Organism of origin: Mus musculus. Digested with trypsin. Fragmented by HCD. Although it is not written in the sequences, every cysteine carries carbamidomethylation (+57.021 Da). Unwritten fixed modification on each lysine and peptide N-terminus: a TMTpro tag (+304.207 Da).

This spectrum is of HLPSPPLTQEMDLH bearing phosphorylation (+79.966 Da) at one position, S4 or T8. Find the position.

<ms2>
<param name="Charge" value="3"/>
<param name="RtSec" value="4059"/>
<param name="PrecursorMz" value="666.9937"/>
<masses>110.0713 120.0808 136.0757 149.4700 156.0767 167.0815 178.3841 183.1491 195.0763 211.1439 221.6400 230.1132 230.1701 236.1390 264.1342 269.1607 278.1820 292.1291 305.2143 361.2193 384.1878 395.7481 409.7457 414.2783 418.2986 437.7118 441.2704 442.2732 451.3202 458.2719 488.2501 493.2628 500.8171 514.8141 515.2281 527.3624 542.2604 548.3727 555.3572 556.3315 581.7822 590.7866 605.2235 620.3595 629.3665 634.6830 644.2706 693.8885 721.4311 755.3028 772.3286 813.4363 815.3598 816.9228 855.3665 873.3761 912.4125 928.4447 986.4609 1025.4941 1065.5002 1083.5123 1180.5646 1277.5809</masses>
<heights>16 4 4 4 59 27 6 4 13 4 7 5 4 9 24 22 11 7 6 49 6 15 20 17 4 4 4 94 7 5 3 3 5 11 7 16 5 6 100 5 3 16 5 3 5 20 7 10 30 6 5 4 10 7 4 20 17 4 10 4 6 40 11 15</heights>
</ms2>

Modification at S4 explains y10²⁺ at 590.7866, y7 at 873.3761 and y9 at 1083.5123; modification at T8 does not. The modification is on S4: HLPS(ph)PPLTQEMDLH.

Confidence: 99%
Marked peaks:
y1 156.0767
y2 269.1607
y3 384.1878
y4 515.2281
y5 644.2706
y6 772.3286
y7 873.3761
y8 986.4609
y9 1083.5123
y9²⁺ 542.2604
y10 1180.5646
y10²⁺ 590.7866
b1 442.2732
b1²⁺ 221.6400
b2 555.3572
b2²⁺ 278.1820
y6-NH3 755.3028
y7-H2O 855.3665
y9-H2O 1065.5002
y10-H2O²⁺ 581.7822
b4-H3PO4 721.4311
b4-H3PO4²⁺ 361.2193
b5-H3PO4²⁺ 409.7457
b6-H3PO4²⁺ 458.2719
b7-H3PO4²⁺ 514.8141
b9-H3PO4²⁺ 629.3665
b10-H3PO4²⁺ 693.8885
b12-H3PO4²⁺ 816.9228
a1 414.2783
a2 527.3624
int LP-CO 183.1491
int LP 211.1439
int TQ 230.1132
immonium H 110.0713
tag ion 305.2143